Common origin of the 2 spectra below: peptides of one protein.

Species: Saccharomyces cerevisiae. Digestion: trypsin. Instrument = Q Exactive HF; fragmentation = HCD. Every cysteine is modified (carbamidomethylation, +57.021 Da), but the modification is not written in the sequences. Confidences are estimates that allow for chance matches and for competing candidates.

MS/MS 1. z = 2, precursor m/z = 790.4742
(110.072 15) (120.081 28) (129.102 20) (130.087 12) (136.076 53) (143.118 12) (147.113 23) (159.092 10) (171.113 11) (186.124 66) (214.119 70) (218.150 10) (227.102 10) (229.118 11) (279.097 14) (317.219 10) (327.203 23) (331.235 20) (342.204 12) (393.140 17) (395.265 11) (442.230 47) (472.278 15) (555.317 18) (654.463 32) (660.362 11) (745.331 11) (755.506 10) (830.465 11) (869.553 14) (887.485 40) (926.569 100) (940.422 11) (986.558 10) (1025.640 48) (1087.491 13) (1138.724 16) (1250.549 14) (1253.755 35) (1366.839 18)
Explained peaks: 147.113 [y1 +K], 331.235 [y3 +AL], 654.463 [y6 +PLI], 755.506 [y7 +T], 869.553 [y8 +N], 926.569 [y9 +G], 1025.640 [y10 +V], 1138.724 [y11 +L], 1253.755 [y12 +D], 1366.839 [y13 +I], 214.119 [b2 +NV], 327.203 [b3 +I], 442.230 [b4 +D], 555.317 [b5 +L], 129.102 [y1-H2O], 130.087 [y1-NH3], 186.124 [a2], 229.118 [internal ID], 342.204 [internal IDL], 395.265 [internal PLIA]
Match: NVIDLVGNTPLIALK (secure)

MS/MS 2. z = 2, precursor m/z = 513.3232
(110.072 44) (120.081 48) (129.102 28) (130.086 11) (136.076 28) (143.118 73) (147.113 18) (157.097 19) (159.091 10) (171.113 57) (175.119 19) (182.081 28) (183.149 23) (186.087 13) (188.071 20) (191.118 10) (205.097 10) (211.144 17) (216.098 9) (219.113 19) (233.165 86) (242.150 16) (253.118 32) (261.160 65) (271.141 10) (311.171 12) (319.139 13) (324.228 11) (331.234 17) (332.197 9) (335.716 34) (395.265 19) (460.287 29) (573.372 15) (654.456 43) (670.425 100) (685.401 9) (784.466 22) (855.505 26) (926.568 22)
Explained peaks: 147.113 [y1 +K], 331.234 [y3 +AL], 654.456 [y6 +PLI], 926.568 [y9 +GNT], 157.097 [b2 +VG], 271.141 [b3 +N], 130.086 [y1-NH3], 129.102 [a2]
Match: VGNTPLIALK (secure)

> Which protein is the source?
Cystathionine beta-synthase (CYS4, P32582).

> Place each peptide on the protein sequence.
NVIDLVGNTPLIALK (13-27), VGNTPLIALK (18-27).

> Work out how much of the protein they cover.
The sequence coverage is 15 of 507 residues, equal to 3%.